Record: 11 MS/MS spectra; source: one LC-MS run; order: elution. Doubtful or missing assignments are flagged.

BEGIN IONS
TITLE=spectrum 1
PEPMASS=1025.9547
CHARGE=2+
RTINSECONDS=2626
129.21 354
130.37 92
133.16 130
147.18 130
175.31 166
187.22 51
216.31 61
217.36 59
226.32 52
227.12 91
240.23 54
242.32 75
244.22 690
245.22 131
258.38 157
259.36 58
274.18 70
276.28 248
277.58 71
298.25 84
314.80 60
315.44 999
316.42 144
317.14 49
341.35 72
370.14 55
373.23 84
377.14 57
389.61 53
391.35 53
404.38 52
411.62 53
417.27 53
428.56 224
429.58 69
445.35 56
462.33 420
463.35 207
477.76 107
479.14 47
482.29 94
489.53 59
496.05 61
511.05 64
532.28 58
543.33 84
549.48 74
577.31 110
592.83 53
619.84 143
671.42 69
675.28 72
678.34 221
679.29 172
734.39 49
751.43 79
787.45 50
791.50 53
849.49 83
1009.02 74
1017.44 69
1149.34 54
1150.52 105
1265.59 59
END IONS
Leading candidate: DQALKDDDAETGLTDGEEK as its M+1 isotope - low, 50%; alternatively another sequence or form - low, 50%
Fragment assignments: [(315.44, "b3+"), (244.22, "b2+"), (462.33, "y4+"), (129.21, "y1-H2O+"), (276.28, "y2+"), (678.34, "y6+"), (147.18, "y1+"), (577.31, "y5+"), (227.12, "b2-NH3+"), (298.25, "b3-NH3+"), (671.42, "b6+"), (216.31, "a2+"), (445.35, "y4-NH3+"), (791.50, "y7+"), (226.32, "b2-H2O+")]

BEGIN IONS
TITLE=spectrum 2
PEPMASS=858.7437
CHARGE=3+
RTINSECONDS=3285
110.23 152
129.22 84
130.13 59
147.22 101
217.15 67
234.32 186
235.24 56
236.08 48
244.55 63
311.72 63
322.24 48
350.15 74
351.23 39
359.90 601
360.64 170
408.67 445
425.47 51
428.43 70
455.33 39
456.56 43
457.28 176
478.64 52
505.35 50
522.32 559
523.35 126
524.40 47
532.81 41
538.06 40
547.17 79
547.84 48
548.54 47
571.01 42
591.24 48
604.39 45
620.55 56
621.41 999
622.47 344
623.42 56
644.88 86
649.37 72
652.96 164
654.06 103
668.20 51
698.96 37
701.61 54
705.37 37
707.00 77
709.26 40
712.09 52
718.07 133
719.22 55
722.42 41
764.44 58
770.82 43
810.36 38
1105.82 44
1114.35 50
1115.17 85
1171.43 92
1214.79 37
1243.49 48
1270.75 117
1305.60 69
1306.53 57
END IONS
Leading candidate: RSYDVPPPPMEPDHPFYSN[Deamidated]ISK - low, 50%; alternatively RSYDVPPPPMEPDHPFYSNISK as its M+1 isotope - very low, 30%; alternatively another sequence or form - very low, 20%
Fragment assignments under the best match: [(621.41, "b5+"), (359.90, "b6++"), (522.32, "b4+"), (408.67, "b7++"), (622.47, "b5+ M+1"), (234.32, "y2+"), (110.23, "Imm-H"), (718.07, "y12++"), (523.35, "b4+ M+1"), (147.22, "y1+"), (1171.43, "b20++"), (129.22, "a1+ or y1-H2O+"), (1305.60, "y11+"), (1306.53, "y11+ M+1"), (604.39, "b5-NH3+"), (571.01, "b10++"), (1214.79, "b21++")]

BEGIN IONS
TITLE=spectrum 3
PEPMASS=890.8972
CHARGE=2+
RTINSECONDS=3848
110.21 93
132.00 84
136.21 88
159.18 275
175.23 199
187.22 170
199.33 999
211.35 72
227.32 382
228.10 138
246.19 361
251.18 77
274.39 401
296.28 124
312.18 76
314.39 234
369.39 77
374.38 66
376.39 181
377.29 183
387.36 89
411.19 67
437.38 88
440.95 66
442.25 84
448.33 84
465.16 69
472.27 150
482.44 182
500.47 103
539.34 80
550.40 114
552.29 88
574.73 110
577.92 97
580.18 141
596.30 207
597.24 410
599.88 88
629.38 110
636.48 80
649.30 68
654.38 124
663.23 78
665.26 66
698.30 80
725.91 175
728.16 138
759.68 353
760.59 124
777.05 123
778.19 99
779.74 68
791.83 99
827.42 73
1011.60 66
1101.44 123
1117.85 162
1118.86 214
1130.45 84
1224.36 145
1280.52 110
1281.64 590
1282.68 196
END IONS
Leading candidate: LISWYDNEYGYSN[Deamidated]R - low, 45%; alternatively LISWYDN[Deamidated]EYGYSNR - low, 45%
Fragment assignments under the best match: [(199.33, "a2+"), (1281.64, "y10+"), (597.24, "y5+"), (227.32, "b2+"), (159.18, "Imm-W"), (314.39, "b3+"), (175.23, "y1+"), (1282.68, "y10+ M+1"), (377.29, "y3+"), (482.44, "b4-H2O+"), (296.28, "b3-H2O+"), (500.47, "b4+"), (136.21, "Imm-Y")]

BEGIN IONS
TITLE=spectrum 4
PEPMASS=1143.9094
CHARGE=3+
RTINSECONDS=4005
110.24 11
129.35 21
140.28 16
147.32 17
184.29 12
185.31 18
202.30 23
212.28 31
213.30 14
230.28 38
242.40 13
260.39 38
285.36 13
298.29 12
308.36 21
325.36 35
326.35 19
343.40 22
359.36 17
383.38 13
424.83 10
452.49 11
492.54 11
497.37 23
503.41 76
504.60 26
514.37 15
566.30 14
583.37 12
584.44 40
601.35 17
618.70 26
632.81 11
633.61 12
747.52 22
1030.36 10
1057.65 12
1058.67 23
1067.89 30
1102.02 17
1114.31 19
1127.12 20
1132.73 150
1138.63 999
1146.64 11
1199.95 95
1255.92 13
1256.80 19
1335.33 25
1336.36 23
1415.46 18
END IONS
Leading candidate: QTIGNSC[Carbamidomethyl]GTIGLIHAVANNQDKLEFEDGSVLK as its M+1 isotope - moderate, 70%; alternatively QTIGNSC[Carbamidomethyl]GTIGLIHAVANN[Deamidated]QDKLEFEDGSVLK - very low, 5%; alternatively QTIGNSC[Carbamidomethyl]GTIGLIHAVAN[Deamidated]NQDKLEFEDGSVLK - very low, 5%; alternatively another sequence or form - very low, 20%
Fragment assignments under the best match: [(503.41, "y5+"), (584.44, "b6-NH3+"), (260.39, "y2+"), (230.28, "b2+"), (325.36, "b3-H2O+"), (212.28, "b2-H2O+"), (504.60, "y5+ M+1"), (202.30, "a2+"), (497.37, "b5-NH3+"), (747.52, "y7+"), (343.40, "b3+"), (129.35, "y1-H2O+"), (110.24, "Imm-H")]

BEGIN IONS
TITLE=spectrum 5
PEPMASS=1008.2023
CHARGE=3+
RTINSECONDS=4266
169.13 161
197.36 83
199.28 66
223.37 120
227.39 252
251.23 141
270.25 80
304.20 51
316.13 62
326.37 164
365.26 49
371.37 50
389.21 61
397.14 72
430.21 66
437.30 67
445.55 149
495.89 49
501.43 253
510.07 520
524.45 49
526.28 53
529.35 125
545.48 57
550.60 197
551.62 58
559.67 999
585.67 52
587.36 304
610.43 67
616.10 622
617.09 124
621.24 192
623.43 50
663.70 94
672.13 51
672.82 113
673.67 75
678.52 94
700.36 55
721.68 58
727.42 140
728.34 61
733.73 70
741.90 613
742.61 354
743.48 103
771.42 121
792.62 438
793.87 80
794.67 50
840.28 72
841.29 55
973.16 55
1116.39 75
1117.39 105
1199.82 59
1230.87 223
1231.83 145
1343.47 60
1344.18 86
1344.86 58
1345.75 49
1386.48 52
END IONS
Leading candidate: HIADLAGNPEVILPVPAFNVINGGSHAGNK as its M+1 isotope - moderate, 65%; alternatively HIADLAGNPEVILPVPAFN[Deamidated]VINGGSHAGNK - very low, 10%; alternatively HIADLAGNPEVILPVPAFNVIN[Deamidated]GGSHAGNK - very low, 5%; alternatively HIADLAGN[Deamidated]PEVILPVPAFNVINGGSHAGNK - very low, 5%; alternatively another sequence or form - very low, 15%
Fragment assignments under the best match: [(559.67, "b11++"), (616.10, "b12++"), (741.90, "y15++"), (510.07, "b10++"), (792.62, "b8+"), (1230.87, "b12+"), (550.60, "b5+ or b11-H2O++"), (621.24, "b6+"), (445.55, "b9++"), (1231.83, "b12+ M+1"), (251.23, "b2+"), (727.42, "y8+"), (223.37, "a2+"), (672.82, "b13++"), (1117.39, "b11+"), (678.52, "b7+"), (840.28, "y17++"), (437.30, "b4+"), (728.34, "y8+ M+1"), (389.21, "y4+"), (526.28, "y5+"), (1386.48, "y28++"), (304.20, "b3-H2O+"), (371.37, "y4-H2O+")]

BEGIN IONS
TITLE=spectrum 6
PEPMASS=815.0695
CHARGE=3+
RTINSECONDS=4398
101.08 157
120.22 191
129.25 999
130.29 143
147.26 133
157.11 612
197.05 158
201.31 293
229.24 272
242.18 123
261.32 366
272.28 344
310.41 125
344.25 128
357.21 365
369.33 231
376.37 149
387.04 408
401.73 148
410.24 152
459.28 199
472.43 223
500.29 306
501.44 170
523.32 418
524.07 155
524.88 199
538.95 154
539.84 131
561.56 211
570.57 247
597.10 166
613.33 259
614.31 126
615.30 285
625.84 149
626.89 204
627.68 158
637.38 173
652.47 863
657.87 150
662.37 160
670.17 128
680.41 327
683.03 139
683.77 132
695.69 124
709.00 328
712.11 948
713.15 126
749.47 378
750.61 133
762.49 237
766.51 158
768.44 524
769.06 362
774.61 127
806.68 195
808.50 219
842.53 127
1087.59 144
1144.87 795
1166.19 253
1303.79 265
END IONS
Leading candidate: IDQLEC[Carbamidomethyl]DHQLIQEALIFDNK as its M+1 isotope - high, 85%; alternatively another sequence or form - very low, 15%
Modified residues: carbamidomethylation on C6
Explained intensity: 30%
Fragment assignments: [(129.25, "y1-H2O+"), (652.47, "y11++"), (523.32, "y4+"), (749.47, "y6+"), (261.32, "y2+"), (357.21, "b3+"), (229.24, "b2+"), (1303.79, "y11+"), (570.57, "b9++"), (626.89, "b10++"), (120.22, "Imm-F"), (376.37, "y3+"), (147.26, "y1+"), (750.61, "y6+ M+1"), (842.53, "y14++")]

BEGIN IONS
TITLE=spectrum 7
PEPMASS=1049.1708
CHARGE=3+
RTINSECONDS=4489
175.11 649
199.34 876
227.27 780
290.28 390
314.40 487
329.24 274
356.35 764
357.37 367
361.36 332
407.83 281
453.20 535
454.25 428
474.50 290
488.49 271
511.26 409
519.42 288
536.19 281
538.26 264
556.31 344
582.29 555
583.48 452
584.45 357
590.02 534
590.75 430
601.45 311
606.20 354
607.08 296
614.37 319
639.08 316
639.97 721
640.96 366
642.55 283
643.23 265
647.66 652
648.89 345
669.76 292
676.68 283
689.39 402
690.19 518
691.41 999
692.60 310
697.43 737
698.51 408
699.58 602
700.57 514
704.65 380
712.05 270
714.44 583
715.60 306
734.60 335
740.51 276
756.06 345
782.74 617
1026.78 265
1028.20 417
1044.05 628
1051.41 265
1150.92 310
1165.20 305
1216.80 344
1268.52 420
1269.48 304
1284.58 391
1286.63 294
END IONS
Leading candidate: LLEMNLMHAPQVADAILGNQM[Oxidation]FTHYDR as its M+1 isotope - very low, 30%; alternatively LLEMNLMHAPQ[Deamidated]VADAILGNQM[Oxidation]FTHYDR - very low, 25%; alternatively LLEMNLMHAPQVADAILGN[Deamidated]QM[Oxidation]FTHYDR - very low, 5%; alternatively another sequence or form - low, 40%
Fragment assignments under the best match: [(691.41, "y5+"), (199.34, "a2+"), (227.27, "b2+"), (356.35, "b3+"), (639.97, "b11++"), (175.11, "y1+"), (782.74, "b14++"), (714.44, "b6+"), (453.20, "y3+"), (689.39, "b12++"), (1284.58, "y10+"), (290.28, "y2+"), (601.45, "b5+"), (692.60, "y5+ M+1"), (1150.92, "y20++"), (715.60, "b6+ M+1"), (643.23, "y10++")]

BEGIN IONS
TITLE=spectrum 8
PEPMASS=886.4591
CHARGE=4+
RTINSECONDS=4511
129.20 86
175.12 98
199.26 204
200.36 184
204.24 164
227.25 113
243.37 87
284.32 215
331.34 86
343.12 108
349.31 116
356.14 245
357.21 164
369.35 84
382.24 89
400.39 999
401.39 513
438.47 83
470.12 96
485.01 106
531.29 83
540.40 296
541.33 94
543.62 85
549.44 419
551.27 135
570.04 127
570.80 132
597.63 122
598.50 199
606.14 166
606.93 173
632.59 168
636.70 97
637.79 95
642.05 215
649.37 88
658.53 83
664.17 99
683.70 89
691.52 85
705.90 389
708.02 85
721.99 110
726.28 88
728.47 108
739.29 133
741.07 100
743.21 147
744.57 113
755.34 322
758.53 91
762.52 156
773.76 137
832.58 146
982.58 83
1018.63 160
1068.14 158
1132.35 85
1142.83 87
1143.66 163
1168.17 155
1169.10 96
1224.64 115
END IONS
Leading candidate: Q[Deamidated]SKPVTTPEEIAQVATISANGDKDIGNIISDAMK - moderate, 70%; alternatively QSKPVTTPEEIAQVATISANGDKDIGNIISDAMK as its M+1 isotope - very low, 10%; alternatively another sequence or form - very low, 20%
Fragment assignments under the best match: [(705.90, "b13++"), (755.34, "b14++"), (743.21, "b7+"), (551.27, "y5+"), (349.31, "y3+"), (664.17, "y6+"), (175.12, "y3++"), (726.28, "b7-NH3+")]

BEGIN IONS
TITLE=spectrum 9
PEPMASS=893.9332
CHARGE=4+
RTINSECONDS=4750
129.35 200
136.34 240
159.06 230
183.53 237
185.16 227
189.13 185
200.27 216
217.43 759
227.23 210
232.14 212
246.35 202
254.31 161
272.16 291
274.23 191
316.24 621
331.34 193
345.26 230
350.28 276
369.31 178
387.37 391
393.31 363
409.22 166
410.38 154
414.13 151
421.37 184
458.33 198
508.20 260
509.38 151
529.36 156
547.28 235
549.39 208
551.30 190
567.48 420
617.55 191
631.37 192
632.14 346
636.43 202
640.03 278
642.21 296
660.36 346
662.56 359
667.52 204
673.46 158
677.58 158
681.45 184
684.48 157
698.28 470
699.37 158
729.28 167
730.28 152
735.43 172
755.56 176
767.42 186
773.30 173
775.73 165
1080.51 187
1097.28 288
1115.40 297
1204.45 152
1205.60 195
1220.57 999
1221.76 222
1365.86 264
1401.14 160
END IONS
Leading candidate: SEVAC[Carbamidomethyl]LLASSDPLAQ[Deamidated]ISEDKPYAELWMGTHPR - moderate, 75%; alternatively SEVAC[Carbamidomethyl]LLASSDPLAQISEDKPYAELWMGTHPR as its M+1 isotope - very low, 15%
Fragment assignments under the best match: [(1220.57, "y21++"), (217.43, "b2+"), (316.24, "b3+"), (698.28, "y6+"), (567.48, "y5+"), (387.37, "b4+"), (660.36, "b6+"), (272.16, "y2+"), (640.03, "y16+++"), (136.34, "Imm-Y"), (547.28, "b5+"), (159.06, "Imm-W"), (549.39, "y5-H2O+"), (189.13, "a2+"), (369.31, "b4-H2O+"), (773.30, "b7+"), (409.22, "y3+"), (254.31, "y2-H2O+"), (1401.14, "y25++"), (677.58, "y17+++"), (699.37, "y6+ M+1"), (529.36, "b5-H2O+")]

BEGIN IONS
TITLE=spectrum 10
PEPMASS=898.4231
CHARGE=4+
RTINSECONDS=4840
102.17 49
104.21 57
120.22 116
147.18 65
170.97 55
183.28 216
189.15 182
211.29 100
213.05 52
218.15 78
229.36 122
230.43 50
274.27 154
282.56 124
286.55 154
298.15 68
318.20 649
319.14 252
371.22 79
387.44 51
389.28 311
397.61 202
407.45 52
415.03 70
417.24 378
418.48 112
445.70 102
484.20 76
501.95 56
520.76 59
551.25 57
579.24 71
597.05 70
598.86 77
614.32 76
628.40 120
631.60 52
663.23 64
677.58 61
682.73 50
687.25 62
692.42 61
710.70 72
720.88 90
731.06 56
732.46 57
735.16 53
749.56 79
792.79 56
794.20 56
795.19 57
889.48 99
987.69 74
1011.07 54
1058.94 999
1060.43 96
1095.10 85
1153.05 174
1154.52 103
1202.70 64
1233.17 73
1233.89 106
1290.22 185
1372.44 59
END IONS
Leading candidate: MGEVPLADSILC[Carbamidomethyl]DGLTDAFHN[Deamidated]YHMGITAENVAK - very low, 35%; alternatively MGEVPLADSILC[Carbamidomethyl]DGLTDAFHNYHMGITAENVAK as its M+1 isotope - very low, 20%; alternatively another sequence or form - low, 45%
Fragment assignments under the best match: [(1058.94, "y29+++"), (318.20, "b3+"), (417.24, "b4+"), (389.28, "a4+"), (189.15, "b2+"), (1153.05, "y21++"), (120.22, "Imm-F"), (218.15, "y2+"), (614.32, "y6-NH3+"), (1233.17, "y22++"), (147.18, "y1+"), (732.46, "y7+"), (631.60, "y6+")]

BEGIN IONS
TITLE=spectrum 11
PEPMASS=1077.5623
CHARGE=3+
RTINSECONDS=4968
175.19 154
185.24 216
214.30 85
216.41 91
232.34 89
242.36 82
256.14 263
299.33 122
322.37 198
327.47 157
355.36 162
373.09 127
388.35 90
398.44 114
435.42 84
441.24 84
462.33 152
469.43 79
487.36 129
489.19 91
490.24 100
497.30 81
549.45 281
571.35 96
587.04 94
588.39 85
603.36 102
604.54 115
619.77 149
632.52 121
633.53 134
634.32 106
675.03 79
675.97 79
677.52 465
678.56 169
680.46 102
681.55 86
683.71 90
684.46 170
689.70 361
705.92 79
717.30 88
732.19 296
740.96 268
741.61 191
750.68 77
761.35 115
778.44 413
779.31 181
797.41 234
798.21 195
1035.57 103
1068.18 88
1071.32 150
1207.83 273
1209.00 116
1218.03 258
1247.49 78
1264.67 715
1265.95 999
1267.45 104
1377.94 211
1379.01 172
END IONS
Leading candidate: LAAAYNLLQHGITNLC[Carbamidomethyl]VIGGDGSLTGANIFR as its M+1 isotope - moderate, 75%; alternatively LAAAYNLLQHGITN[Deamidated]LC[Carbamidomethyl]VIGGDGSLTGANIFR - very low, 5%; alternatively another sequence or form - very low, 20%
Fragment assignments under the best match: [(1265.95, "b12+"), (1264.67, "y13+"), (677.52, "y6+"), (778.44, "y7+"), (689.70, "y14++"), (549.45, "y4+"), (1207.83, "y12+"), (740.96, "b14++"), (256.14, "b3+"), (185.24, "b2+"), (1377.94, "y14+"), (322.37, "y2+"), (779.31, "y7+ M+1"), (1379.01, "y14+ M+1"), (678.56, "y6+ M+1"), (327.47, "b4+"), (175.19, "y1+"), (299.33, "a4+"), (1209.00, "y12+ M+1"), (604.54, "b6+ or y12++"), (1035.57, "y10+"), (603.36, "y5-NH3+"), (490.24, "b5+ or y9++"), (1068.18, "y21++"), (435.42, "y3+"), (675.03, "b13-H2O++")]

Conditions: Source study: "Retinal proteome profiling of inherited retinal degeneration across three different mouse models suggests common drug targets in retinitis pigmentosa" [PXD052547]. Material from Mus musculus was analysed. The sample: material: retina; genotype: RhoP23H/WT heterozygous; health: retinitis pigmentosa model (autosomal dominant). Peptides were generated by digestion with trypsin. Mass spectrometer Orbitrap Fusion Lumos, fragmentation HCD. Fragment masses are of low resolution, good to about 0.5 m/z.